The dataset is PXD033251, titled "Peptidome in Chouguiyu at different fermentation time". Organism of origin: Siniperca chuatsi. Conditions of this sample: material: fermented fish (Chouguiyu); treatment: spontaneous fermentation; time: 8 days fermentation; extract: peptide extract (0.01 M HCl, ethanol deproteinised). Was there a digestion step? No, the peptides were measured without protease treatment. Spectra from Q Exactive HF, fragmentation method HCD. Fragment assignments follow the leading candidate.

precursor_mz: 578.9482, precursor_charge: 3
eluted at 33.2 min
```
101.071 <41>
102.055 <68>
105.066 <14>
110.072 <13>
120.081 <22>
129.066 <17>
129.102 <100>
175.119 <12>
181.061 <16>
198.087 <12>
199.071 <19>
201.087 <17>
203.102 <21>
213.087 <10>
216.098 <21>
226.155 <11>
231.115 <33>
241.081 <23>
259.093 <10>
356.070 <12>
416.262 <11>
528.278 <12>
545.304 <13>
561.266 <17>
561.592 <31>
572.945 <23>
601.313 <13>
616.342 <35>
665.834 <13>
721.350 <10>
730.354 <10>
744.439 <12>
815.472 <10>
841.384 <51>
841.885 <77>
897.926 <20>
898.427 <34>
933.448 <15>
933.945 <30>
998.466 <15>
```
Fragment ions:
| m/z | ion |
|---|---|
| 175.12 | y1 |
| 416.26 | y3 |
| 545.30 | y4 |
| 616.34 | y5 |
| 744.44 | y6 |
| 815.47 | y7 |
| 601.31 | y10(2+) |
| 665.83 | y11(2+) |
| 730.35 | y12(2+) |
| 528.28 | y4-NH3 |
| 721.35 | y12-H2O(2+) |
| 101.07 | a1 |
| 572.95 | p-H2O(3+) |
| 102.06 | imm E |
| 120.08 | imm F |
Assignment: QFEEEQEAKAELQR
Est. probability: 99%
Elemental formula: C73H115N21O28
Monoisotopic mass: 1733.8220 Da
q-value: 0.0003